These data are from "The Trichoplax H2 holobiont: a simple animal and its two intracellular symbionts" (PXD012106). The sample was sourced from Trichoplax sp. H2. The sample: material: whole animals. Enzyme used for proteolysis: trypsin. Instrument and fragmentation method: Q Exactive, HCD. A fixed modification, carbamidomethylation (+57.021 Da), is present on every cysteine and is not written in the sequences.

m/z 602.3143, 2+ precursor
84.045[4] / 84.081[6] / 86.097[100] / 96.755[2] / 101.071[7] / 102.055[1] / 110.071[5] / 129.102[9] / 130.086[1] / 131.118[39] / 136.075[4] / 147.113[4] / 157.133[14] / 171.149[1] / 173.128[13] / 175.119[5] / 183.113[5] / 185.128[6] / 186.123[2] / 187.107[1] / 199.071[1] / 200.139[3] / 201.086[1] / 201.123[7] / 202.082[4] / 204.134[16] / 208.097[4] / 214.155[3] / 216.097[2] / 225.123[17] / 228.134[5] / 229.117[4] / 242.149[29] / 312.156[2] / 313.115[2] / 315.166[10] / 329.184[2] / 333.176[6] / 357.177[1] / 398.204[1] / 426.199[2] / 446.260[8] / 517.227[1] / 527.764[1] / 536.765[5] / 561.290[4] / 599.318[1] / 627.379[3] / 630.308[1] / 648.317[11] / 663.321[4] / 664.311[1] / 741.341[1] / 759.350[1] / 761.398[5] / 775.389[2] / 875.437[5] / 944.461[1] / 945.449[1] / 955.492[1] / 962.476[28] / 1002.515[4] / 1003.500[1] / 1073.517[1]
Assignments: 84.045 immonium E-H2O, 84.081 immonium K-NH3, 86.097 immonium L/I, 101.071 immonium Q, 102.055 immonium E, 129.102 y1-H2O, 130.086 y1-NH3, 147.113 y1, 173.128 int LS-CO, 183.113 int LS-H2O, 186.123 y2-H2O, 187.107 y2-NH3, 200.139 int NL-CO, 201.123 int LS, 202.082 int SN, 204.134 y2, 214.155 a2, 216.097 int QS, 225.123 b2-NH3, 228.134 int NL, 229.117 int DL, 242.149 b2, 312.156 b3-NH3, 315.166 y3-H2O, 329.184 b3, 333.176 y3, 426.199 b4-NH3, 446.260 y4, 536.765 y10-H2O(2+), 561.290 y5, 630.308 y6-H2O, 648.317 y6, 741.341 b7-NH3, 761.398 y7, 875.437 y8, 944.461 y9-H2O, 945.449 y9-NH3, 962.476 y9, 1073.517 y10-NH3
Candidate: LQSNLSDLEGK
Estimated confidence: 0.99
Mods: none | Formula: C50H86N14O20 | Matched intensity: 76% | Backbone bonds with an ion: 9 of 10 | Protein match: Ubiquitin carboxyl-terminal hydrolase (TRIADDRAFT_50992, B3SA37) | Protein positions: 236-246